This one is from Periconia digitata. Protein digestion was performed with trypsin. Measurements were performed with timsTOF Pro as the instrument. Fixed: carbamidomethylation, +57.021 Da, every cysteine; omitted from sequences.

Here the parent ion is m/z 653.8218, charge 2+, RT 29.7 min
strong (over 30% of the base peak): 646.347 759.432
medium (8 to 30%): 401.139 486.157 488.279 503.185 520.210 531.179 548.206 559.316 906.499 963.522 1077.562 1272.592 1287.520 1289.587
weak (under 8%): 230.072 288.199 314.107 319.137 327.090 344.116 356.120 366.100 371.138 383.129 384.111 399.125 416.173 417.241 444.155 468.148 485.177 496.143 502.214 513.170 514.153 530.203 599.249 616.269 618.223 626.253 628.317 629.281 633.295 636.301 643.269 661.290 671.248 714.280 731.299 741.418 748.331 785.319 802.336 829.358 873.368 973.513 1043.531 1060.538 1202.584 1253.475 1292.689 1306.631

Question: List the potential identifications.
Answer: DNNGFISAAELR
Assignment confidence: confident

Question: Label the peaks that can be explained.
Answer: [(646.347, "y6"), (759.432, "y7"), (963.522, "y9"), (906.499, "y8"), (559.316, "y5"), (1077.562, "y10"), (401.139, "b4"), (488.279, "y4"), (520.210, "a5"), (531.179, "b5-NH3"), (548.206, "b5"), (417.241, "y3"), (661.290, "b6"), (1060.538, "y10-NH3"), (1306.631, "parent"), (384.111, "b4-NH3"), (741.418, "y7-H2O"), (319.137, "int NGF"), (731.299, "b7-NH3"), (344.116, "b3"), (633.295, "a6"), (327.090, "b3-NH3"), (288.199, "y2"), (383.129, "b4-H2O"), (802.336, "b8-NH3"), (873.368, "b9-NH3")]

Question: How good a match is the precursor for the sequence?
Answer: Theory gives m/z 653.8229; the error is then -1.7 ppm.